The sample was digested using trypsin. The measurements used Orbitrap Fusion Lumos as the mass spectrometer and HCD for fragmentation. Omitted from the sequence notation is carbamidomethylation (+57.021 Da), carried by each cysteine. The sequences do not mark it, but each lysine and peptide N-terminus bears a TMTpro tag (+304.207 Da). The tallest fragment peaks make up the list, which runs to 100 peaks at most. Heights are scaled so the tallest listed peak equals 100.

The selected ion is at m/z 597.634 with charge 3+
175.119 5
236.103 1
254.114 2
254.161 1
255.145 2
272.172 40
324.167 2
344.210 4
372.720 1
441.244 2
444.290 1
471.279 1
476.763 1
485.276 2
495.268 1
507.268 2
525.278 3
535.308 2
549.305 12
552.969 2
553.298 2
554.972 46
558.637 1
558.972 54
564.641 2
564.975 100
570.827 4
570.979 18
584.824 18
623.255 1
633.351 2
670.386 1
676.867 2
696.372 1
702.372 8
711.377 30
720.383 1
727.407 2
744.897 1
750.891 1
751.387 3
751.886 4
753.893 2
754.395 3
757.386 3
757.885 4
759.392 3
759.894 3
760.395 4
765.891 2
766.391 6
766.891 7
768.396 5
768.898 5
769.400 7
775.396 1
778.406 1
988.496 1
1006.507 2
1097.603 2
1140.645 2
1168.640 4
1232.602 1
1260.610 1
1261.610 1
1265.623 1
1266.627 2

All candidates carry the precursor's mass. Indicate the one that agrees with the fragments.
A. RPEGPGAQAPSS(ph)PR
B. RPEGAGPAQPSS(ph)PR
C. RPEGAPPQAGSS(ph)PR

Option A. The matched b and y ions number 12 for A, 10 for B and 6 for C.

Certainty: 0.99
What each peak is: 175.12 y1, 272.17 y2, 623.26 y5, 344.21 b3 2+, 372.72 b4 2+, 485.28 b7 2+, 1097.60 b8, 549.31 b8 2+, 1168.64 b9, 584.82 b9 2+, 633.35 b10 2+, 676.87 b11 2+, 254.16 y2-H2O, 255.15 y2-NH3, 525.28 y5-H3PO4, 1006.51 y11-H3PO4, 1232.60 y13-H3PO4, 670.39 b3-NH3, 727.41 b4-NH3, 441.24 b6-NH3 2+, 476.76 b7-NH3 2+, 711.38 b12-H3PO4 2+, 1140.65 a9, 564.98 parent-H3PO4 3+